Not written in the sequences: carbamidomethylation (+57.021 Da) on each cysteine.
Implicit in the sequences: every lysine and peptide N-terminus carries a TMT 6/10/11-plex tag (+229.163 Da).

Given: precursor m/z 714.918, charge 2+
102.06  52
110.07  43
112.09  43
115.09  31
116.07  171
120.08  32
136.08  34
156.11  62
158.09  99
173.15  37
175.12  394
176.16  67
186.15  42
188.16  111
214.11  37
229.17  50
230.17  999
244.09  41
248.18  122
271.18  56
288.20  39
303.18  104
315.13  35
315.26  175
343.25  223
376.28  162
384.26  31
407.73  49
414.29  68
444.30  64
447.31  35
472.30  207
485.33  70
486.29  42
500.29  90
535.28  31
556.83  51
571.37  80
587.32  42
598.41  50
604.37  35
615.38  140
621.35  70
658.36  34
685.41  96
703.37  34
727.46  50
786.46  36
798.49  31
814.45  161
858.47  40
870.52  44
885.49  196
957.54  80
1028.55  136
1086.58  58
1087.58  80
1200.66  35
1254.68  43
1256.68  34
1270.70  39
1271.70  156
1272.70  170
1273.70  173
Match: LEVNEAE(me)LLR - very likely, 90%
Formula: C60[13C]4H110N15[15N]O20
Bonds covered: 9 of 9
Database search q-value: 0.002
Protein: Caveolae-associated protein 1 (Cavin1, O54724)
Taxon: Mus musculus
Annotation: [(175.12, "y1"), (288.20, "y2"), (615.38, "y5"), (858.47, "y7"), (957.54, "y8"), (1086.58, "y9"), (343.25, "b1"), (472.30, "b2"), (571.37, "b3"), (685.41, "b4"), (814.45, "b5"), (885.49, "b6"), (1028.55, "b7"), (158.09, "y1-NH3"), (271.18, "y2-NH3"), (384.26, "y3-NH3"), (535.28, "y9-NH3(2+)"), (315.26, "a1"), (444.30, "a2"), (786.46, "a5"), (315.13, "int NEA"), (102.06, "imm. E"), (112.09, "imm. R-NH3"), (230.17, "whole tag")]

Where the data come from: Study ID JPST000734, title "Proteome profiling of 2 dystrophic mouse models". The analysed material came from Mus musculus. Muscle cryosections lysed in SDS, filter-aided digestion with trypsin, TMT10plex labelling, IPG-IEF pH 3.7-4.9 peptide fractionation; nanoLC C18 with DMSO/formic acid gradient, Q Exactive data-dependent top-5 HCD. Digestion of the proteins employed trypsin. Precursors were fragmented using HCD; instrument: Q Exactive.